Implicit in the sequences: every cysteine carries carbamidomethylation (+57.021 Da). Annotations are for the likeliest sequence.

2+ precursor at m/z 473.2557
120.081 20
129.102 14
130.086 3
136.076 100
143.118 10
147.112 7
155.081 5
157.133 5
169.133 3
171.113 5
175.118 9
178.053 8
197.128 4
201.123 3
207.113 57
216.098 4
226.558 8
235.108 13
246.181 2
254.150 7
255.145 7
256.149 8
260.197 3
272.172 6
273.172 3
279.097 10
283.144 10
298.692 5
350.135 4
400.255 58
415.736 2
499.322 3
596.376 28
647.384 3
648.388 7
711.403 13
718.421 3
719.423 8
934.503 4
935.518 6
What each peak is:
ion	m/z
y1	147.11
y2	246.18
y4	400.26
y5	499.32
y6	596.38
y6 2+	298.69
y7	711.40
b2	235.11
b3	350.14
y1-H2O	129.10
y1-NH3	130.09
a2	207.11
int PG	155.08
int PV-CO	169.13
int PV	197.13
int VPG	254.15
int YD	279.10
Y immonium	136.08
Candidates, best first:
* AYDPVPGVK (99%)
Modified residues: none | Chemical formula: C44H68N10O13 | Theoretical neutral mass: 944.4967 Da | Protein match: Methionyl-tRNA formyltransferase (fmt, H9UD23) | Position in protein: 229-237 | Residues whose order the peaks leave open: A1-Y2, P6-G7

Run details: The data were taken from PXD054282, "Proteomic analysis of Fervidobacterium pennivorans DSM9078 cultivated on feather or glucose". Sample: Fervidobacterium pennivorans DSM 9078. Sample details: strain: DSM 9078; genome: CP003260. Peptides were generated by digestion with trypsin. The spectra were recorded on Orbitrap Exploris 480.